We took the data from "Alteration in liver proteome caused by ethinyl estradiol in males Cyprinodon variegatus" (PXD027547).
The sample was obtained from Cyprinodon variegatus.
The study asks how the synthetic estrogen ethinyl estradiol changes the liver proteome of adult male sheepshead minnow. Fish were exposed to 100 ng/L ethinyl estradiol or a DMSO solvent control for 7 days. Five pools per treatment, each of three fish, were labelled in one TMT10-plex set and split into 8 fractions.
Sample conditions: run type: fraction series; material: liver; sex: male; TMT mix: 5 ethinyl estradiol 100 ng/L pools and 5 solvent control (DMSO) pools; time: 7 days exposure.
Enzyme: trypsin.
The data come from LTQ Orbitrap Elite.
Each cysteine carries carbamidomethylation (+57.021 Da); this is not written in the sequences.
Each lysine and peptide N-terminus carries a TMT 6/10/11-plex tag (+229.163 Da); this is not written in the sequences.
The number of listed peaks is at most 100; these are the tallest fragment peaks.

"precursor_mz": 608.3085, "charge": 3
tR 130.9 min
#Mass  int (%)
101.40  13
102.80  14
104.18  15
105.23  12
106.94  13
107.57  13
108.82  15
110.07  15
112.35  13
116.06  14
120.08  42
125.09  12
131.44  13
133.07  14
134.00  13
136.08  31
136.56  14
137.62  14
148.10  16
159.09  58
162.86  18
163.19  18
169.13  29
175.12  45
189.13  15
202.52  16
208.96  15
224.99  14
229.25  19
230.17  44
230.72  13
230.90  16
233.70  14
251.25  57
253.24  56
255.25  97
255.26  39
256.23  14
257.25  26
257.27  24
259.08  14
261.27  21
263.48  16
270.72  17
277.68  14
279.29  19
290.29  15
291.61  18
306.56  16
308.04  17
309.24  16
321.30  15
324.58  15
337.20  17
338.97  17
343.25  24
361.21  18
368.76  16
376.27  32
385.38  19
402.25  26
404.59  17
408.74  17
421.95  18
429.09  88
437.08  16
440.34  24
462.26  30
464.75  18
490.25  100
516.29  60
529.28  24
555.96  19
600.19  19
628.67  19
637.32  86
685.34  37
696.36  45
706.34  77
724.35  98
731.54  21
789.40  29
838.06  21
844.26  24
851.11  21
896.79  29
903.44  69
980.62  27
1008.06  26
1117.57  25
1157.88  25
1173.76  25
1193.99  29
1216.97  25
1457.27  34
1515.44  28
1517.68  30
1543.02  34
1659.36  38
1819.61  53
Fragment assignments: b2 (490.25); b4 (724.35); b3 (637.32); b4-H2O (706.34); y8 (903.44); y5 (516.29); immonium W (159.09); y1 (175.12); a4 (696.36); intact tag (230.17); immonium F (120.08); y6-NH3 (685.34); a2 (462.26); y7 (789.40); y4 (402.25); b1 (361.21)
Suggested sequence: MEFSPVNSWNAGVR (confidence 99%)
PTMs: only the fixed ones; Calculated mass: 1821.9035 Da; Precursor mass error: +0.1 ppm; Explained intensity: 31%; Cleavages seen: 9 of 13; Taxon: Cyprinodon variegatus; Neutral mass: 1821.904 Da; Order not shown by the fragments: P5-V6, S8-W9, A11-V13